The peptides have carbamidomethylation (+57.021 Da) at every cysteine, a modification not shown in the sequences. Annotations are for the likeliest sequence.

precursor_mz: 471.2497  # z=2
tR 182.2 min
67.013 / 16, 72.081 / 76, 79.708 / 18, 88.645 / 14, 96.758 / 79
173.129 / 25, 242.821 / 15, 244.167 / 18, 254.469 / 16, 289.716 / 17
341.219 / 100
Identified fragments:
mz,ion
244.167,y2 +PK
341.219,y3 +P
173.129,a2
72.081,V immonium
Peptide: VTTPSDPPK 0.85; else anything else 0.15
Chemical formula: C41H68N10O15; Monoisotopic mass: 940.4866 Da; Intensity explained: 55%; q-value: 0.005; Protein match: Death domain-containing protein (TRIADDRAFT_24276, B3RVS2); Precursor neutral mass: 940.485 Da

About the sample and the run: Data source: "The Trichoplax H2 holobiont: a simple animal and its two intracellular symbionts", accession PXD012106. The origin of the sample is Trichoplax sp. H2. Sample details: material: whole animals. Enzymatic digestion was performed using trypsin. The instrument was Q Exactive, and the fragmentation method was HCD.